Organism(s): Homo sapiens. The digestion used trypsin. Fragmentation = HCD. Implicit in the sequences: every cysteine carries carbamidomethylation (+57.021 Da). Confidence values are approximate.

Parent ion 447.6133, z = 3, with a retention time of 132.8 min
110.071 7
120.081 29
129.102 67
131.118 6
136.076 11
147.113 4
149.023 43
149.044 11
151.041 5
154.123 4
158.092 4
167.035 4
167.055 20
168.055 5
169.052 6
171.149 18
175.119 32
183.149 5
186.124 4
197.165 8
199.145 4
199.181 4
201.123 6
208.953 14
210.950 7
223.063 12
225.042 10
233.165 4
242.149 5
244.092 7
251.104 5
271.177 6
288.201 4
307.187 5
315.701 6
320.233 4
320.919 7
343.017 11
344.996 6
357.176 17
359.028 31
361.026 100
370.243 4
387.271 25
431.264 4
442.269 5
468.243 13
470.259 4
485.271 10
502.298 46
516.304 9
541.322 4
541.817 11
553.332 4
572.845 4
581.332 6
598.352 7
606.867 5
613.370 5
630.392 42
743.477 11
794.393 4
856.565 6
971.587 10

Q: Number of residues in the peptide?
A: Length: 11 residues.

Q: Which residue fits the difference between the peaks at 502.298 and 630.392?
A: A gap of 128.094 fits lysine (K), residue mass 128.095.

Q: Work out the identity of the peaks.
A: 158.092 (y1-NH3) | 175.119 (y1) | 271.177 (y2-NH3) | 288.201 (y2) | 307.187 (y5-NH3 2+) | 315.701 (y5 2+) | 357.176 (LQD internal) | 370.243 (b3) | 387.271 (y3) | 468.243 (b4-NH3) | 470.259 (LQDL internal) | 485.271 (b4) | 502.298 (y4) | 541.322 (y9-H2O 2+) | 541.817 (y9-NH3 2+) | 581.332 (b5-NH3) | 598.352 (b5) | 606.867 (y10 2+) | 613.370 (y5-NH3) | 630.392 (y5) | 743.477 (y6) | 856.565 (y7) | 971.587 (y8)

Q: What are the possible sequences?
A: KLQDLIKDVLR
Assignment confidence: 99%

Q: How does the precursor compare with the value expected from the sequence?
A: Calculation gives m/z 447.6135, hence an error of -0.5 ppm.

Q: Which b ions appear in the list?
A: b3, b4 and b5.